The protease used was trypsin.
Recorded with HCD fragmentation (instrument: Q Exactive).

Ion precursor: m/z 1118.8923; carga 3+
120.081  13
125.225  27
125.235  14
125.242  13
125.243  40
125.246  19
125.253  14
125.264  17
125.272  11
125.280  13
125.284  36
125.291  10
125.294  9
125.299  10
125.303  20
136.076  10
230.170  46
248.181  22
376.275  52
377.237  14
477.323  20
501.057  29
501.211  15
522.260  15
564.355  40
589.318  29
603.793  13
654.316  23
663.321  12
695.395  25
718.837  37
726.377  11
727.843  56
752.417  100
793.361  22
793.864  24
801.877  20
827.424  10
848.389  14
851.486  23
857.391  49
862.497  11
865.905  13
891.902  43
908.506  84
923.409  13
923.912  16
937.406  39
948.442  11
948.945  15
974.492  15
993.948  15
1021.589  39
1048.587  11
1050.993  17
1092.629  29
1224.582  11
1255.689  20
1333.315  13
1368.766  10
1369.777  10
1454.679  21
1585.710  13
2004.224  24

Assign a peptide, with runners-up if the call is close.
1. [TMT6plex]-FPDHTFSYTEMQC[Carbamidomethyl]ILYALGVGMSTK[TMT6plex] (prob. 0.99)

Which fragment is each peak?
376.275 is y(1), 477.323 is y(2), 564.355 is y(3), 695.395 is y(4), 752.417 is y(5), 851.486 is y(6), 908.506 is y(7), 1021.589 is y(8), 1092.629 is y(9), 1255.689 is y(10), 1368.766 is y(11), 377.237 is b(1), 589.318 is b(3), 726.377 is b(4), 827.424 is b(5), 974.492 is b(6), 1224.582 is b(8), 663.321 is b(9) 2+, 1454.679 is b(10), 727.843 is b(10) 2+, 1585.710 is b(11), 793.361 is b(11) 2+, 857.391 is b(12) 2+, 937.406 is b(13) 2+, 993.948 is b(14) 2+, 522.260 is b(7)-H2O 2+, 603.793 is b(8)-H2O 2+, 654.316 is b(9)-H2O 2+, 718.837 is b(10)-H2O 2+, 848.389 is b(12)-H2O 2+, 501.211 is DHTF internal, 120.081 is F immonium, 136.076 is Y immonium, 230.170 is tag ion, 793.864 is b(11) 2+ isotope, 1369.777 is y(11) isotope

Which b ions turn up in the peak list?
b1, b3, b4, b5, b6, b8, b9, b10, b11, b12, b13 and b14.